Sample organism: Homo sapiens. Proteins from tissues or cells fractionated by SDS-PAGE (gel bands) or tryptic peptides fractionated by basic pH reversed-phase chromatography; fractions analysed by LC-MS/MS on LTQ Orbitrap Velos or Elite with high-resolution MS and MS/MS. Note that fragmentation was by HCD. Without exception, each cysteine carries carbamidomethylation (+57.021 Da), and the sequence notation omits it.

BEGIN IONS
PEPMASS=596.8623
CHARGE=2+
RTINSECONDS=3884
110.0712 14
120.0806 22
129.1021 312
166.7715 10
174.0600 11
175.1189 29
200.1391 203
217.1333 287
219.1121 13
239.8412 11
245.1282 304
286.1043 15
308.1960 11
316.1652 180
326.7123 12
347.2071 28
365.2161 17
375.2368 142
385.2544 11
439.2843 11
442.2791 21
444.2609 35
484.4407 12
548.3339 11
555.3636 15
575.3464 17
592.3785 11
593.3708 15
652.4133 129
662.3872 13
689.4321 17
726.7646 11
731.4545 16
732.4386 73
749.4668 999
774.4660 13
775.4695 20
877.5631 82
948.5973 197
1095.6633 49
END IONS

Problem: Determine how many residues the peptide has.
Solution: Length: 11 residues.

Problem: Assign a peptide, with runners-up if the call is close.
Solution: PFAKPPLGPLR [99%]

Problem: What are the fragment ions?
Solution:
y1 +R	175.1189
y3 +PL	385.2544
y4 +G	442.2791
y5 +L	555.3636
y6 +P	652.4133
y6^2+	326.7123
y7 +P	749.4668
y7^2+	375.2368
y8 +K	877.5631
y8^2+	439.2843
y9 +A	948.5973
y10 +F	1095.6633
y10^2+	548.3339
b2 +PF	245.1282
b3 +A	316.1652
b4 +K	444.2609
y7-17	732.4386
a2	217.1333
internal AK	200.1391
internal FA	219.1121
internal PPL	308.1960
internal FAK	347.2071
internal PPLG	365.2161
immonium F	120.0806

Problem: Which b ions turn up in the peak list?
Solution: b2, b3 and b4.

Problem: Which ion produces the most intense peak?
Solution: The ion at m/z 749.4668 is y7, corresponding to the last 7 residues (PPLGPLR), charge 1+.

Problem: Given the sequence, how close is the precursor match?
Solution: The m/z calculates to 596.8637, so the error is -2.3 ppm.